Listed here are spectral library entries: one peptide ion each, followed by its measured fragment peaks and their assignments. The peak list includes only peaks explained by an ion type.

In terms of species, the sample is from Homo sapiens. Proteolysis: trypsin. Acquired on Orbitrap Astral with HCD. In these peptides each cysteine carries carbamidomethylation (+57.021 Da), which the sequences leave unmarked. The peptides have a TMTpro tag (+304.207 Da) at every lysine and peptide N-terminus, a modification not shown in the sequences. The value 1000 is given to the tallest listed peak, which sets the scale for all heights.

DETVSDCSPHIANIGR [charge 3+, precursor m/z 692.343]
110.070 = 258 = imm(H);
175.118 = 89 = y1;
390.725 = 253 = y7++;
420.248 = 129 = b1;
439.250 = 122 = y8++;
442.242 = 136 = y4-NH3;
530.301 = 93 = y5;
643.391 = 1000 = y6;
650.335 = 772 = b3;
731.389 = 98 = b4-H2O;
749.404 = 515 = b4;
877.496 = 145 = y8;
951.465 = 215 = b6;
1198.524 = 89 = b8;
1326.626 = 175 = y12
Est. probability: 99%

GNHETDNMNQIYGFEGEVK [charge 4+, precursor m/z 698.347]
120.080 = 88 = imm(F);
136.076 = 420 = imm(Y);
368.727 = 119 = y4++;
413.210 = 220 = b5-H2O++;
451.322 = 884 = y1;
479.731 = 90 = b6++;
536.752 = 866 = b7++;
550.390 = 422 = y2;
593.266 = 108 = b8-H2O++;
659.297 = 909 = b9++;
714.312 = 137 = b10-H2O++;
723.325 = 1000 = b10++;
736.459 = 163 = y4;
742.378 = 133 = b4;
779.869 = 443 = b11++;
865.497 = 153 = y5;
958.446 = 143 = b6;
1027.970 = 123 = b15++
Est. probability: 99%

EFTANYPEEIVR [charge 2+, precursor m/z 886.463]
120.081 = 186 = imm(F);
136.075 = 590 = imm(Y);
158.092 = 237 = y1-NH3;
305.214 = 528 = whole tag;
370.243 = 203 = y3-NH3;
387.271 = 1000 = y3;
516.313 = 509 = y4;
581.323 = 666 = b2;
645.361 = 212 = y5;
654.378 = 187 = a3;
742.410 = 870 = y6;
849.443 = 299 = b5-H2O;
877.950 = 420 = precursor-NH3++;
905.472 = 313 = y7;
1013.483 = 187 = b6-NH3;
1030.517 = 796 = b6;
1338.667 = 379 = y11
Est. probability: 99%